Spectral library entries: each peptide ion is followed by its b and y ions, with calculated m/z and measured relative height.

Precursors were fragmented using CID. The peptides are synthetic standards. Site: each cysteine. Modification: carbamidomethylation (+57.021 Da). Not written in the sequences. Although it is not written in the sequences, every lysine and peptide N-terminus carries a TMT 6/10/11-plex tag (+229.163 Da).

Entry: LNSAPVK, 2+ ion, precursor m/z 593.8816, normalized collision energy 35
844.509   40 y(6)
811.488   16 b(6)
730.466   21 y(5)
712.419   4 b(5)
643.434   21 y(4)
615.366   46 b(4)
572.397   100 y(3)
544.329   36 b(3)
475.344   4 y(2)
457.297   19 b(2)
376.276   30 y(1)
343.254   20 b(1)

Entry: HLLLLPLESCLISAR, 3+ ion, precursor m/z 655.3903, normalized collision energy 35
1145.598   19 y(10)
1048.546   2 y(9)
935.461   7 y(8)
895.526   4 b(14)^2
860.007   17 b(13)^2
819.565   48 b(5)
816.491   53 b(12)^2
806.419   12 y(7)
759.949   22 b(11)^2
719.387   6 y(6)
706.481   19 b(4)
703.407   5 b(10)^2
629.845   9 y(11)^2
623.392   8 b(9)^2
593.397   9 b(3)
579.876   17 b(8)^2
573.303   100 y(10)^2
559.356   5 y(5)
515.355   4 b(7)^2
480.313   3 b(2)
458.813   7 b(6)^2
446.272   10 y(4)
410.286   16 b(5)^2
367.229   1 b(1)
353.744   20 b(4)^2
333.188   21 y(3)
297.202   2 b(3)^2
246.156   4 y(2)

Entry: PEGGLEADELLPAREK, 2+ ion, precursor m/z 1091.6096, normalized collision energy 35
1855.996   1 y(15)
1806.943   8 b(15)
1726.954   22 y(14)
1677.901   2 b(14)
1669.932   6 y(13)
1612.911   5 y(12)
1521.800   3 b(13)
1499.827   10 y(11)
1370.784   27 y(10)
1353.710   44 b(11)
1299.747   10 y(9)
1240.626   22 b(10)
1184.720   100 y(8)
1127.542   24 b(9)
1055.677   34 y(7)
998.499   98 b(8)
942.593   17 y(6)
903.975   13 b(15)^2
883.472   10 b(7)
863.980   11 y(14)^2
839.454   6 b(14)^2
835.470   2 y(13)^2
829.509   56 y(5)
812.435   36 b(6)
750.417   2 y(11)^2
732.457   2 y(4)
685.896   3 y(10)^2
683.393   9 b(5)
661.419   3 y(3)
650.377   1 y(9)^2
592.864   6 y(8)^2
570.308   7 b(4)
513.287   2 b(3)
505.318   3 y(2)
456.266   15 b(2)
376.276   7 y(1)

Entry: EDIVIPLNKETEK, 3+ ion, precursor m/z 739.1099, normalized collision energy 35
1529.930   1 y(9)
1416.846   13 y(8)
1319.793   1 y(7)
1206.709   2 y(6)
1123.656   1 b(8)
1092.667   2 y(5)
1009.613   3 b(7)
929.059   19 y(12)^2
920.527   12 b(12)^2
896.529   1 b(6)
871.545   65 y(11)^2
856.006   5 b(11)^2
815.003   24 y(10)^2
805.482   18 b(10)^2
799.476   40 b(5)
765.469   26 y(9)^2
740.961   1 b(9)^2
708.927   100 y(8)^2
686.392   42 b(4)
660.400   2 y(7)^2
606.366   14 y(3)
603.858   7 y(6)^2
587.324   21 b(3)
546.837   8 y(5)^2
505.318   4 y(2)
474.240   52 b(2)
376.276   12 y(1)
359.213   8 b(1)

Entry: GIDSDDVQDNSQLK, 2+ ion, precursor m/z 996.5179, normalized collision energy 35
1705.844   2 y(13)
1616.760   19 b(13)
1592.760   11 y(12)
1503.676   12 b(12)
1477.733   77 y(11)
1390.701   7 y(10)
1375.617   4 b(11)
1288.585   10 b(10)
1275.674   54 y(9)
1174.542   94 b(9)
1160.647   71 y(8)
1061.579   20 y(7)
1059.516   15 b(8)
933.520   18 y(6)
931.457   20 b(7)
832.389   100 b(6)
818.493   98 y(5)
717.362   64 b(5)
704.450   14 y(4)
617.418   7 y(3)
602.335   4 b(4)
515.303   79 b(3)
489.360   15 y(2)
400.276   8 b(2)
376.276   20 y(1)
287.192   2 b(1)

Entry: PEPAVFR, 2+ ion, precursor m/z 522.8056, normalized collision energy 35
870.492   44 b(6)
723.424   78 b(5)
718.388   5 y(6)
624.355   32 b(4)
589.346   100 y(5)
553.318   1 b(3)
492.293   2 y(4)
456.266   87 b(2)
421.256   2 y(3)
322.187   4 y(2)
175.119   19 y(1)

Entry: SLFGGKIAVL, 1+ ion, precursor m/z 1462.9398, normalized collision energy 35
1331.845   100 b(9)
1232.777   77 b(8)
1161.740   48 b(7)
1146.745   6 y(9)
1048.656   50 b(6)
1033.661   7 y(8)
886.592   6 y(7)
829.571   2 y(6)
772.549   1 y(5)
691.398   1 b(5)
634.376   2 b(4)
577.355   2 b(3)

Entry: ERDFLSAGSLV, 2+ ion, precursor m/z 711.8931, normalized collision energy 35
1305.700   1 b(10)
1192.616   11 b(9)
1105.584   5 b(8)
1064.573   4 y(10)
1048.562   8 b(7)
977.525   4 b(6)
908.472   1 y(9)
890.493   13 b(5)
793.445   7 y(8)
777.409   2 b(4)
653.354   100 b(10)^2
646.377   4 y(7)
630.341   52 b(3)
596.812   69 b(9)^2
553.296   19 b(8)^2
533.293   6 y(6)
524.785   13 b(7)^2
515.314   6 b(2)
489.266   5 b(6)^2
446.261   2 y(5)
445.750   4 b(5)^2
359.213   3 b(1)
231.170   3 y(2)

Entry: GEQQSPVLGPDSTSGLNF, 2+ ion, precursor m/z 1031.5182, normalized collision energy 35
1782.907   3 b(16)
1669.823   1 b(15)
1612.802   4 b(14)
1525.770   7 b(13)
1424.722   3 b(12)
1390.685   6 y(14)
1337.690   6 b(11)
1303.653   21 y(13)
1125.610   22 b(9)
1107.532   48 y(11)
1068.589   100 b(8)
994.448   69 y(10)
955.505   75 b(7)
937.426   16 y(9)
759.383   32 b(5)
725.346   2 y(7)
672.351   12 b(4)
638.314   1 y(6)
544.293   2 b(3)
537.267   3 y(5)
450.235   1 y(4)
416.234   2 b(2)

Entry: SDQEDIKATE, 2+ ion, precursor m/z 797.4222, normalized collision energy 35
1446.784   2 b(9)
1277.642   4 y(9)
1274.699   1 b(7)
1162.615   41 y(8)
1034.557   11 y(7)
917.441   16 b(6)
905.514   20 y(6)
804.357   59 b(5)
790.487   52 y(5)
723.896   100 b(9)^2
689.330   35 b(4)
677.403   29 y(4)
673.372   54 b(8)^2
639.325   5 y(9)^2
637.853   89 b(7)^2
560.288   8 b(3)
517.782   1 y(7)^2
453.261   2 y(6)^2
432.229   64 b(2)
395.747   1 y(5)^2
317.202   7 b(1)

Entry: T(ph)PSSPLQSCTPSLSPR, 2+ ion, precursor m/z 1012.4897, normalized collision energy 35
1849.860   3 b(15)
1752.808   6 b(14)
1665.776   4 b(13)
1613.795   100 y(15)
1516.742   1 y(14)
1465.660   2 b(11)
1429.710   20 y(13)
1368.607   2 b(10)
1342.678   42 y(12)
1267.559   3 b(9)
1245.626   3 y(11)
1132.542   7 y(10)
1107.528   3 b(8)
1020.496   1 b(7)
1004.483   13 y(9)
917.451   55 y(8)
892.438   5 b(6)
807.401   10 y(15)^2
779.354   4 b(5)
758.875   4 y(14)^2
757.420   8 y(7)
715.359   4 y(13)^2
682.301   3 b(4)
671.843   4 y(12)^2
656.373   20 y(6)
623.316   1 y(11)^2
595.269   3 b(3)
559.320   3 y(5)
508.237   1 b(2)
472.288   2 y(4)
411.184   39 b(1)
359.204   5 y(3)